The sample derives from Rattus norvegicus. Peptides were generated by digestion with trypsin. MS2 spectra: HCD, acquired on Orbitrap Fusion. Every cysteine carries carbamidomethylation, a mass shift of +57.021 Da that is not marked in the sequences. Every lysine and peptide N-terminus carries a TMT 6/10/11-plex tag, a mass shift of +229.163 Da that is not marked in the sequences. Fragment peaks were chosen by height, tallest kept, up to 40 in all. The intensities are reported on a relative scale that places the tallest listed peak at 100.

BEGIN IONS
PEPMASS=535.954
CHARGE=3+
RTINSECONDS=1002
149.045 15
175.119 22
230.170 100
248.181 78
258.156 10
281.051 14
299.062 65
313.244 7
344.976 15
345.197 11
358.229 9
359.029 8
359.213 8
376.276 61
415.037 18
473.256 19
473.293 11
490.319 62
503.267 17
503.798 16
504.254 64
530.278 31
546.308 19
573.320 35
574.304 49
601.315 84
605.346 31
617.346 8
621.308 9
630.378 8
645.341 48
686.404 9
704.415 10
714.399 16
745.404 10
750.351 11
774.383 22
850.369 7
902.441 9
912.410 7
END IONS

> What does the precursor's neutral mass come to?
1604.840 Da, found by subtracting 1.00728 from the m/z and multiplying the difference by 3.

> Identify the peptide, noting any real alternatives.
{"ESGAAEQVDNK": "99%"}

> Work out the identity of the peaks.
230.170,intact tag
359.213,b1
376.276,y1
473.293,y2-NH3
490.319,y2
503.267,b3
530.278,parent-NH3+++
546.308,a4
574.304,b4
605.346,y3
617.346,a5
645.341,b5
686.404,y4-H2O
704.415,y4
774.383,b6
902.441,b7

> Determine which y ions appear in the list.
y1, y2, y3 and y4.

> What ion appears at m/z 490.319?
Peak m/z 490.319 -> y2: the last 2 residues (NK), charge 1+.